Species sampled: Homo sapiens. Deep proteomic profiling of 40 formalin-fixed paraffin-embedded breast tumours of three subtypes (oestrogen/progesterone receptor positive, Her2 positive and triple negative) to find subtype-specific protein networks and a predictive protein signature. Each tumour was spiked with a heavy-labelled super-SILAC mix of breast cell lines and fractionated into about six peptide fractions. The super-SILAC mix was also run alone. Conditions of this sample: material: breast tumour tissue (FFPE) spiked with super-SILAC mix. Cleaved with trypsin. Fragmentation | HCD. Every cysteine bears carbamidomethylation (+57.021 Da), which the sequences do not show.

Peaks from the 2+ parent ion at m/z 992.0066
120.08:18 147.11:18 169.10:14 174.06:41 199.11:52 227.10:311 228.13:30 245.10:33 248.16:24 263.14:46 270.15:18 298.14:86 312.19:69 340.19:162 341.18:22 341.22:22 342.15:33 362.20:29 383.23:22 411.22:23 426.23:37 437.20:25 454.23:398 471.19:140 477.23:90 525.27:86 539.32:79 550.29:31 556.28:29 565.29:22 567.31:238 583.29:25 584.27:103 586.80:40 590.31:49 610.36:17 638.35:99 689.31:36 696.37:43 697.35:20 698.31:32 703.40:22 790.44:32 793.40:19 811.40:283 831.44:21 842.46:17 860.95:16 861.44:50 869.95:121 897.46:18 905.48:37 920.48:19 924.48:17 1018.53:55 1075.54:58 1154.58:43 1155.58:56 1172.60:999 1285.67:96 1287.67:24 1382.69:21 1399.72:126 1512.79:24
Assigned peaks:
147.11,y1 +K
248.16,y2 +T
362.20,y3 +N
477.23,y4 +D
590.31,y5 +I
703.40,y6 +L
790.44,y7 +S
1018.53,y9 +PM
1075.54,y10 +G
1172.60,y11 +P
586.80,y11^2+
1285.67,y12 +L
1399.72,y13 +N
1512.79,y14 +I
869.95,y16^2+ +PE
905.48,y17^2+ +A
174.06,b1 +[Acetyl]-M
245.10,b2 +A
342.15,b3 +P
471.19,b4 +E
584.27,b5 +I
698.31,b6 +N
811.40,b7 +L
1154.58,y11-18
1382.69,y13-17
860.95,y16-18^2+
861.44,y16-17^2+
793.40,b7-18
556.28,a5
169.10,AP internal
199.11,PE-28 internal
227.10,PE internal
228.13,IN internal
298.14,APE internal
340.19,PEI internal
341.22,INL internal
411.22,APEI internal
454.23,PEIN internal
567.31,PEINL internal
583.29,PGPMSL internal
1155.58,y11-18 M+1
Peptide candidates:
1. [Acetyl]-MAPEINLPGPMSLIDNTK | 99%
PTMs: acetylation on the N-terminus
Calculated monoisotopic mass: 1981.9853 Da
Precursor error: +6.7 ppm
Intensity explained: 84%
Bond coverage: 16 of 17
Precursor neutral mass: 1981.999 Da
Residues the ladder does not order: P10-M11